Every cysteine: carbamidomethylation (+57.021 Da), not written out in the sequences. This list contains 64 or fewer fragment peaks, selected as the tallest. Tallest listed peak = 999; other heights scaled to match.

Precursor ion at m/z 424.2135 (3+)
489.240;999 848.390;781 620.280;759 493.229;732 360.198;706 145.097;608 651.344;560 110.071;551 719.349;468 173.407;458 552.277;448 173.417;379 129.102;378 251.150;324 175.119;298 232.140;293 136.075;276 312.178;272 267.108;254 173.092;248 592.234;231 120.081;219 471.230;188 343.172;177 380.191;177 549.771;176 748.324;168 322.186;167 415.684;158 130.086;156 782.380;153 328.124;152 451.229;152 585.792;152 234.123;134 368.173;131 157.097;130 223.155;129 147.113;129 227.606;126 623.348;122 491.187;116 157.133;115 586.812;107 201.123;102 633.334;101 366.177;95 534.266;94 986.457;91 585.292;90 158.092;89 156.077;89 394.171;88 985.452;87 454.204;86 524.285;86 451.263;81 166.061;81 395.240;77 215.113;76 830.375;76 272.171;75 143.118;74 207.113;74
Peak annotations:
489.240: y4
848.390: y7
620.280: y5
493.229: y8²⁺
360.198: y3
145.097: a2
651.344: b6
110.071: H immonium
719.349: y6
552.277: b5
251.150: internal-IH
175.119: y1
232.140: y2
267.108: internal-HE
173.092: b2
471.230: y4-H2O
343.172: y3-NH3
380.191: internal-IHE
549.771: y9²⁺
322.186: internal-AIH
782.380: b7
451.229: internal-AIHE
223.155: internal-IH-CO
623.348: a6
633.334: b6-H2O
366.177: internal-HEV
534.266: b5-H2O
986.457: y8+i
585.292: y10²⁺
158.092: y1-NH3
985.452: y8
524.285: a5
215.113: y2-NH3
830.375: y7-H2O
Candidate peptides: {"TAIHEVMEQGR": "99%"}
Modified residues: none
Formula: C52H87N17O18S
Calculated monoisotopic mass: 1269.6136 Da
Explained intensity: 68%
Backbone bonds with an ion: 10 of 10
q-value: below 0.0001
Protein: DNA replication licensing factor MCM3 (MCM3, P25205)
Protein positions: 420-430

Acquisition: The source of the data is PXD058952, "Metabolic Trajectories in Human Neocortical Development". The sample under study is from Homo sapiens. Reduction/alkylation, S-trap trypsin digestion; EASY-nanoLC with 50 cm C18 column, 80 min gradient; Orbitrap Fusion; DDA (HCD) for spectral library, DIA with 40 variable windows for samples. The protease here was trypsin. Which instrument and fragmentation? Orbitrap Fusion and HCD.